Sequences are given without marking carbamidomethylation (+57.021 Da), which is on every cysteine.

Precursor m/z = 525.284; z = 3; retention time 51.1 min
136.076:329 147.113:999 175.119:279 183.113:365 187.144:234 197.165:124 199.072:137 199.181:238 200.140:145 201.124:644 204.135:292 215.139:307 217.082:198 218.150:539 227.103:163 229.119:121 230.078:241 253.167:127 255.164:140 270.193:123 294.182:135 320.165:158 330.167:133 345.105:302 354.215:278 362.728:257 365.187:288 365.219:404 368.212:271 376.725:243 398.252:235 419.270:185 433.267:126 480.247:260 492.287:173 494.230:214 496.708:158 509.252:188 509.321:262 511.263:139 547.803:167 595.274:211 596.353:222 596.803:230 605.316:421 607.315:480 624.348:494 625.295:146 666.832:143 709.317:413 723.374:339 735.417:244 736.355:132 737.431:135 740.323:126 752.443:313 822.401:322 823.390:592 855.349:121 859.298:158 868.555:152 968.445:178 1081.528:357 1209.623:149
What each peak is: 147.113 [y1], 218.150 [y2], 365.219 [y3], 183.113 [y3^2], 480.247 [y4], 595.274 [y5], 709.317 [y6], 822.401 [y7], 666.832 [y11^2], 723.374 [y12^2], 752.443 [b6], 376.725 [b6^2], 433.267 [b7^2], 547.803 [b9^2], 1209.623 [b10], 605.316 [b10^2], 200.140 [y2-H2O], 201.124 [y2-NH3], 509.321 [b4-NH3], 255.164 [b4-NH3^2], 735.417 [b6-NH3], 368.212 [b6-NH3^2], 596.803 [b10-NH3^2], 227.103 [int. PE], 230.078 [int. ND], 270.193 [int. LR], 345.105 [int. NDD], 398.252 [int. LRQ], 511.263 [int. RQPE]
Peptide call: KLRQPELNDDFAK
Probability correct: 99%
Modified residues: none
Monoisotopic mass: 1572.8260 Da
Explained intensity: 52%
Cleavages seen: 9 of 12
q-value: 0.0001
From protein: Trigger factor (tig, Q8R5Z2)
Protein's organism: Fusobacterium nucleatum
Residues whose order the peaks leave open: R3-E6

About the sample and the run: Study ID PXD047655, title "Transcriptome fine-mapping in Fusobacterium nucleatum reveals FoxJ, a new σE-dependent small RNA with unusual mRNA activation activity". Sample organism: Fusobacterium nucleatum subsp. nucleatum ATCC 23726. Recorded for this sample: strain: ATCC 23726; material: cells; genome: NZ_CP028109.1. Cleavage enzyme: trypsin. Precursors were fragmented using HCD; instrument: Orbitrap Fusion.